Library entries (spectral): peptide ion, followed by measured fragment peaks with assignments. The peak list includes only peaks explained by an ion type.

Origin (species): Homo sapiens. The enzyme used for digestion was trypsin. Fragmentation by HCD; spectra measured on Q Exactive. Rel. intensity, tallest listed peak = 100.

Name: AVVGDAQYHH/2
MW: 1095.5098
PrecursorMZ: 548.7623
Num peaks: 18
101.071 13 immonium Q
110.071 27 immonium H
136.076 11 immonium Y
143.118 100 a2
156.077 25 y1
171.113 64 b2
270.181 2 b3
272.124 7 internal VGD
275.125 17 y2-H2O
293.136 13 y2
414.177 2 y7^2
456.200 6 y3
463.709 4 y8^2
584.256 5 y4
655.294 11 y5
770.315 7 y6
827.343 31 y7
926.415 19 y8
Probability: 99%